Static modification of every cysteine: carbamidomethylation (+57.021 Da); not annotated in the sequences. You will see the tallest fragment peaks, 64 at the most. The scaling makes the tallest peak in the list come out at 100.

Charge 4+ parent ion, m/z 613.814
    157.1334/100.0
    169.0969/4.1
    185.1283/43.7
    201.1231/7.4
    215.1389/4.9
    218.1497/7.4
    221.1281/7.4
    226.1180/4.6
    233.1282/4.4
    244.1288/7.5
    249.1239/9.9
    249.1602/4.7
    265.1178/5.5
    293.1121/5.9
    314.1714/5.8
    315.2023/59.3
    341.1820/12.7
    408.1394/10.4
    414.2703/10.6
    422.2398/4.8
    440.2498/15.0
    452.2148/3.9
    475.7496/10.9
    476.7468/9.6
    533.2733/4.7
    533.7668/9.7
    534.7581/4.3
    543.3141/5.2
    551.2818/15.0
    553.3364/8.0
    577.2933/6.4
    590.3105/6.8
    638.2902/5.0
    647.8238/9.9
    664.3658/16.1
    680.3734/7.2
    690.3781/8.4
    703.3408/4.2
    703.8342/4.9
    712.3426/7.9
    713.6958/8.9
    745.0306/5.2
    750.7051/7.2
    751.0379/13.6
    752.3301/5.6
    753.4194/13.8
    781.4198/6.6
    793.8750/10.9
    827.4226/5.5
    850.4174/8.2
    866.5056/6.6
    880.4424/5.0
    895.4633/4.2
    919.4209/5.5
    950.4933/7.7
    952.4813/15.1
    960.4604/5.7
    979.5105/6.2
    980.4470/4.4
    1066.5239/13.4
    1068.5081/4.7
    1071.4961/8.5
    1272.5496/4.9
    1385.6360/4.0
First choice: AIEPDKVIYEDLNGNTHEVPAK
Conf.: 99%
PTMs: none | Chemical formula: C108H170N28O37 | Theoretical neutral mass: 2451.2282 Da | Matched intensity: 69% | Bonds covered: 16 of 21 | Source protein: Sulfide-quinone reductase (sqr, O67931) | Location: 225-246 | Species: Aquifex aeolicus | Order taken from the database: A1-I2, P4-V7, A21-K22
Identified fragments:
218.1497  y2
315.2023  y3
414.2703  y4
543.3141  y5
680.3734  y6
781.4198  y7
895.4633  y8
952.4813  y9
476.7468  y9++
1066.5239  y10
533.7668  y10++
590.3105  y11++
647.8238  y12++
712.3426  y13++
793.8750  y14++
850.4174  y15++
713.6958  y19+++
185.1283  b2
314.1714  b3
753.4194  b7
866.5056  b8
201.1231  y2-NH3
703.3408  y13-H2O++
703.8342  y13-NH3++
157.1334  a2
169.0969  int PA
244.1288  int DK
265.1178  int YE-CO
293.1121  int YE
341.1820  int PDK
408.1394  int YED
440.2498  int PDKV
553.3364  int PDKVI

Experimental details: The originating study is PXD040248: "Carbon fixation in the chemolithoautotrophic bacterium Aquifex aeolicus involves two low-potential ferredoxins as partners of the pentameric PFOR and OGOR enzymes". The sample originates from Aquifex aeolicus. Sample details: strain: VF5; material: cells; medium: SME mineral medium with thiosulfate under H2/CO2; time: late exponential phase; extract: total protein extract (5% SDS), S-Trap digestion. Cleaved with trypsin. Instrument and fragmentation method: Q Exactive, HCD.